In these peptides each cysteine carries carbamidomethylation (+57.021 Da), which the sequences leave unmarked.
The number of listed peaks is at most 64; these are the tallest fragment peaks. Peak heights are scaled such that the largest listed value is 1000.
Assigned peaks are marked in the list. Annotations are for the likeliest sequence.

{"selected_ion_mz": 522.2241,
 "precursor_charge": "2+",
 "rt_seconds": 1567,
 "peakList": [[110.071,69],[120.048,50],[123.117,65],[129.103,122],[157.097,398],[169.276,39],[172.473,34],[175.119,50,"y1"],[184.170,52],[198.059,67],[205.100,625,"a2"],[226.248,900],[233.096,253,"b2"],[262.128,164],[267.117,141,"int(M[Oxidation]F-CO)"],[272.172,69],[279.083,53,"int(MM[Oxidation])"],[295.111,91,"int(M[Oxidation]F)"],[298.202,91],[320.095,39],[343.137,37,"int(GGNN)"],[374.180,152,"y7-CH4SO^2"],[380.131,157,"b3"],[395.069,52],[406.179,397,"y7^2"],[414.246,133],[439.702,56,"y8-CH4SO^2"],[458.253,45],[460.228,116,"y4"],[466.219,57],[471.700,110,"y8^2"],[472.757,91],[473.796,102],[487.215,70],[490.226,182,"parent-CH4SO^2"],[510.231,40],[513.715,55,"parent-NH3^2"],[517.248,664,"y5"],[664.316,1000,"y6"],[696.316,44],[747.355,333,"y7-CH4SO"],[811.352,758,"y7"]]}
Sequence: TMM[Oxidation]FGGNNR
Probability correct: 99%
Next best: none in contention
Modifications: oxidation on M3; Chemical formula: C41H66N14O14S2; Monoisotopic mass: 1042.4324 Da; Matched intensity: 65%; Cleavages seen: 6 of 8; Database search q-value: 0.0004; Observed mass: 1042.434 Da; Stretches of unproven order: G6-N8

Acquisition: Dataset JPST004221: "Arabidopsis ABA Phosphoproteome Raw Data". The sample material stems from Arabidopsis thaliana. Recorded for this sample: strain: Col-0; genotype: wild type; material: root; treatment: abscisic acid (ABA); dose: 50 µM; time: 0 min; extract: phosphopeptide enrichment (HAMMOC). Protease for the digest: trypsin. Instrument used: Q Exactive. Fragmentation used: HCD.